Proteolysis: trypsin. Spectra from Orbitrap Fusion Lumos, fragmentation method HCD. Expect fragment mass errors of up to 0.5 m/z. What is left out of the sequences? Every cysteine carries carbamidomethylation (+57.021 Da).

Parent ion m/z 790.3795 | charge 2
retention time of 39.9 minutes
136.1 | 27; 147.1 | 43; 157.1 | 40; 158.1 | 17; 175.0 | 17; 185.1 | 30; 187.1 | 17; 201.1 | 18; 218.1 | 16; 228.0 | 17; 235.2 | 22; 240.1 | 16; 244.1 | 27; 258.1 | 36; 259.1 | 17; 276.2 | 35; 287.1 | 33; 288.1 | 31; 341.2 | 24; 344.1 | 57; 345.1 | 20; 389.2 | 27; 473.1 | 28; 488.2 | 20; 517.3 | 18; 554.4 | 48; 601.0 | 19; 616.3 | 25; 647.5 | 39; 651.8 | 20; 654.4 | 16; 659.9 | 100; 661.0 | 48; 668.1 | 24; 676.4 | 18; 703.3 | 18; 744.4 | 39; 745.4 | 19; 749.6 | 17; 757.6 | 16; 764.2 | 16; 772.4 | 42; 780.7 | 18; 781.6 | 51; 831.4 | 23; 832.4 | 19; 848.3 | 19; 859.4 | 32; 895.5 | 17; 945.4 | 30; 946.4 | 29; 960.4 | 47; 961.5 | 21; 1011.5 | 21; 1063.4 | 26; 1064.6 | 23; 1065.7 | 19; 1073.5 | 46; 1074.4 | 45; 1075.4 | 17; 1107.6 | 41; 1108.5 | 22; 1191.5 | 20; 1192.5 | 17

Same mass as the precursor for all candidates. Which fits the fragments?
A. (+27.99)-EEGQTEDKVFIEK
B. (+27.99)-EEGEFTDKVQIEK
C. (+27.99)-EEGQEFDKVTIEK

Candidate B: (+27.99)-EEGEFTDKVQIEK. b and y ions matched to peaks: 12 for A, 17 for B and 12 for C.

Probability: 90%
Assignments:
y1 147.1
b1 158.1
y2-18 258.1
y2 276.2
b2 287.1
b3 344.1
y3 389.2
b4 473.1
y4 517.3
y9^2 554.4
y5 616.3
y11^2 647.5
b6-18 703.3
y6 744.4
y6 13C 745.4
precursor-18^2 781.6
y7 859.4
y8 960.4
y8 13C 961.5
b9 1063.4
y9 1107.6
y9 13C 1108.5
b10 1191.5
b10 13C 1192.5